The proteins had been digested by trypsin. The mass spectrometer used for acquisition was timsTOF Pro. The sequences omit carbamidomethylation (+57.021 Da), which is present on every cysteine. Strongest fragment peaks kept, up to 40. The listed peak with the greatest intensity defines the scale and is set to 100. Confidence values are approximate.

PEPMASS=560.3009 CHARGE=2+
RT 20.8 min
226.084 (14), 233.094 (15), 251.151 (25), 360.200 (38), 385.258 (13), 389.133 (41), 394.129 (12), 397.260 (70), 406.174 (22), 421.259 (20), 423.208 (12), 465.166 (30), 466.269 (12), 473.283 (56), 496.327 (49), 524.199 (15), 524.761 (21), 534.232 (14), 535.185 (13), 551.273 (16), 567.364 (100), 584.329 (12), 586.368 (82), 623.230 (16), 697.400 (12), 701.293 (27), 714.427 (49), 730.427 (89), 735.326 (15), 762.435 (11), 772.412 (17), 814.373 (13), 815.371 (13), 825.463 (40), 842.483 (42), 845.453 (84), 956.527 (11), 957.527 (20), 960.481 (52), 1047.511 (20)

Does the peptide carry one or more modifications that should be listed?
Nope.

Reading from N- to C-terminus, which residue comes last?
Arginine, written R.

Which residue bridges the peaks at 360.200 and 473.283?
Taking the difference yields 113.083, in agreement with leucine or isoleucine (L/I), residue mass 113.084.

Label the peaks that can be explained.
y3: 360.200
b3: 406.174
y4: 473.283
b4: 534.232
y5: 586.368
y6-NH3: 697.400
y6: 714.427
y7-NH3: 825.463
y7: 842.483
y8: 956.527

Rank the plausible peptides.
  YNQQLIANR (almost certain)

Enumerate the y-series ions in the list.
y3, y4, y5, y6, y7 and y8.

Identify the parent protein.
Uncharacterized protein (EDS130_LOCUS23149, A0A814TGP8, Adineta ricciae), residues 529 to 537 (not unique: other genes encoding it, 11).

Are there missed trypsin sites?
None present.

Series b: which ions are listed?
b3 and b4.